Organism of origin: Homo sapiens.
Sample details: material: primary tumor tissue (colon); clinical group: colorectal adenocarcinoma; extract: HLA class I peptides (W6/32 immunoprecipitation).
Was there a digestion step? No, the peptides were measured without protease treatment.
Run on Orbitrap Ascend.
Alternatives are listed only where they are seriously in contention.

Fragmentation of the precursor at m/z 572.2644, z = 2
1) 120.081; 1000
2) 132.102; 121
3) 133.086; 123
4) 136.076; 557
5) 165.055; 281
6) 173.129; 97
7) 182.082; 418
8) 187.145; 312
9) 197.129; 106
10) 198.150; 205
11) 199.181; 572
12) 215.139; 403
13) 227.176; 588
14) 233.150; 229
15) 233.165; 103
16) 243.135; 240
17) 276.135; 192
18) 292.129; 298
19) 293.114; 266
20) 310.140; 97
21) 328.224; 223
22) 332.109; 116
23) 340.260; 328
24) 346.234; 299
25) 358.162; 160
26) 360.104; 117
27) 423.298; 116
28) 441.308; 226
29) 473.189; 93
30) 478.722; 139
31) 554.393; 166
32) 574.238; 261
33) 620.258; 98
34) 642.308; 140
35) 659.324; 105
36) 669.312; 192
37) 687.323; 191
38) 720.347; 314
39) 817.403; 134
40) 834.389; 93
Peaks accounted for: y1 at 182.08 | y2 at 310.14 | b2 at 215.14 | b5 at 574.24 | b6 at 687.32 | b7 at 834.39 | y2-H2O at 292.13 | y2-NH3 at 293.11 | b2-H2O at 197.13 | b6-H2O at 669.31 | a2 at 187.15 | a6 at 659.32 | internal EL at 243.14 | internal FQ at 276.14 | internal TDD at 332.11 | internal DEL at 358.16 | internal DDE at 360.10 | internal DDEL at 473.19 | Imm-F at 120.08 | Imm-Y at 136.08
Best hit: LTDDELFQY
Chance of being right: 0.99
Modified residues: none; Molecular formula: C52H74N10O19; Calculated monoisotopic mass: 1142.5132 Da; Precursor mass error: +0.9 ppm; Matched intensity: 54%; Observed mass: 1142.514 Da